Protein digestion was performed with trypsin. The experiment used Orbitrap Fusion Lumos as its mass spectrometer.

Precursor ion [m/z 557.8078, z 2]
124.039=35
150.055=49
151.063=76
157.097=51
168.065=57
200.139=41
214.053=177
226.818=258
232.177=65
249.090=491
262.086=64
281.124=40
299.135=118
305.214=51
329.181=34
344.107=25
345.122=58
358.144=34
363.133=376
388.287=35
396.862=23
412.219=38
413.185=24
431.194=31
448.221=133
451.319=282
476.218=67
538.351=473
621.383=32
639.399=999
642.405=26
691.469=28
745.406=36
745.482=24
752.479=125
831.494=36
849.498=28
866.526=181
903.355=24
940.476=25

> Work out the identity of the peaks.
{"451.319": "y1", "538.351": "y2", "639.399": "y3", "752.479": "y4", "866.526": "y5", "249.090": "b2", "363.133": "b3", "476.218": "b4", "621.383": "y3-H2O", "849.498": "y5-NH3", "299.135": "b3-CH4SO", "345.122": "b3-H2O", "412.219": "b4-CH4SO", "448.221": "a4", "262.086": "int. M(ox)N", "329.181": "int. NIT", "305.214": "tag ion"}

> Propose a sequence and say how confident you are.
TM(ox)NITSK(tmtpro)
ID confidence: 99%
Also possible: n/a

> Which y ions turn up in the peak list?
y1, y2, y3, y4 and y5.